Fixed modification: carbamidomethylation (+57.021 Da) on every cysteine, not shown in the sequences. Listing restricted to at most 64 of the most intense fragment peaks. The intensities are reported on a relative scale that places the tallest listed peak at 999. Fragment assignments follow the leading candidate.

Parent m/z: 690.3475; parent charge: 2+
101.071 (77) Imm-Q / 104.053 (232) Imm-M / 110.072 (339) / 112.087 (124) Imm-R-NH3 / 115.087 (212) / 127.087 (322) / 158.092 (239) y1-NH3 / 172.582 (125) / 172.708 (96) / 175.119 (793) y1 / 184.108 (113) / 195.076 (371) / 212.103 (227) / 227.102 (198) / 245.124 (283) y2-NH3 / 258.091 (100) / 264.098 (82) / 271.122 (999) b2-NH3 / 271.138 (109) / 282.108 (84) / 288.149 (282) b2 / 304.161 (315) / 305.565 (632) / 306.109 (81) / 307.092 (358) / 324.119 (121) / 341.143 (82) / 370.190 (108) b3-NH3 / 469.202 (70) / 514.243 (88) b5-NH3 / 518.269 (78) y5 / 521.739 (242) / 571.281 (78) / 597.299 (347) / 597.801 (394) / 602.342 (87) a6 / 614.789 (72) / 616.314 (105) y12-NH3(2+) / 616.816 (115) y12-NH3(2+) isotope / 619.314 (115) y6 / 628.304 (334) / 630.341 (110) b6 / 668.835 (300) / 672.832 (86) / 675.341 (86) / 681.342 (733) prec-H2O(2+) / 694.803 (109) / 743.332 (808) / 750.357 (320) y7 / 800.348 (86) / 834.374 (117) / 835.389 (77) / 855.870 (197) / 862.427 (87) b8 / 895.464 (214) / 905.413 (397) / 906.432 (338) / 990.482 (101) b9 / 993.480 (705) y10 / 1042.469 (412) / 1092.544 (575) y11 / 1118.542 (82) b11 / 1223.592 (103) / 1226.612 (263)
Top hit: MRVSGVMTQGASR, probability 99%
Mods: none
Chemical formula: C54H98N20O18S2
Explained intensity: 41%
Cleavages seen: 8 of 12
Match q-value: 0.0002

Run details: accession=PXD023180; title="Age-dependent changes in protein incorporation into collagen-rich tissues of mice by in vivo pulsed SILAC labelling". The sample originates from Mus musculus. The sample: treatment: pulsed SILAC heavy lysine diet. Peptides were generated by digestion with trypsin. Dissociation method: HCD.